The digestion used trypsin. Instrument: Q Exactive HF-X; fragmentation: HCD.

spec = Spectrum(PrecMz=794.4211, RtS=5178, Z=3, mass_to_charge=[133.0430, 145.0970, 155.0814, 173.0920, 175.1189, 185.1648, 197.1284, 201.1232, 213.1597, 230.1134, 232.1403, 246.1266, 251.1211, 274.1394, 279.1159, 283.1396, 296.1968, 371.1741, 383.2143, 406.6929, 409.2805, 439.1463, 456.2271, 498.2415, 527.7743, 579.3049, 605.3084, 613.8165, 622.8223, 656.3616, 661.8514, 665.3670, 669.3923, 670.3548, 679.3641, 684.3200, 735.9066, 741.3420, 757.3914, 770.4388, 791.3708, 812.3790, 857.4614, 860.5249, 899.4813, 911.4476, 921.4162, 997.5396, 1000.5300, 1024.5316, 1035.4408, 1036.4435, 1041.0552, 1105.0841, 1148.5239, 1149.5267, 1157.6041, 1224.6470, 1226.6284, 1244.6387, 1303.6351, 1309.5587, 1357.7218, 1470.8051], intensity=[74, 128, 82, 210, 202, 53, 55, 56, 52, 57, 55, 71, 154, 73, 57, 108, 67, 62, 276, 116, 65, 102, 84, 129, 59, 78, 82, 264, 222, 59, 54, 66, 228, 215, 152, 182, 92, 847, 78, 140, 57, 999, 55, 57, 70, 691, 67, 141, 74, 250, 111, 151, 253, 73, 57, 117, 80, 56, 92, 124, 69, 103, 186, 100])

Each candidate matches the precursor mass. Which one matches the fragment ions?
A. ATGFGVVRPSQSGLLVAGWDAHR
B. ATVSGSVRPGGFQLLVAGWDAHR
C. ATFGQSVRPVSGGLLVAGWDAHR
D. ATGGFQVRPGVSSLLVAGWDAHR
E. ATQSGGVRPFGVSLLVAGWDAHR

E: ATQSGGVRPFGVSLLVAGWDAHR.

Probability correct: 99%
Marked peaks: 175.1189 = y1 +R | 383.2143 = y3 +AH | 498.2415 = y4 +D | 684.3200 = y5 +W | 741.3420 = y6 +G | 371.1741 = y6++ | 812.3790 = y7 +A | 406.6929 = y7++ | 911.4476 = y8 +V | 456.2271 = y8++ | 1024.5316 = y9 +L | 1224.6470 = y11 +SL | 997.5396 = y19++ | 1041.0552 = y20++ +S | 1105.0841 = y21++ +Q | 173.0920 = b2 +AT | 757.3914 = b8 | 1157.6041 = b12 | 579.3049 = b12++ | 1244.6387 = b13 +S | 622.8223 = b13++ | 1357.7218 = b14 +L | 679.3641 = b14++ | 1470.8051 = b15 +L | 735.9066 = b15++ | 155.0814 = b2-H2O | 283.1396 = b3-H2O | 1226.6284 = b13-H2O | 613.8165 = b13-H2O++ | 670.3548 = b14-H2O++ | 145.0970 = a2 | 185.1648 = internal LV-CO | 201.1232 = internal SL | 213.1597 = internal LV | 230.1134 = internal TQ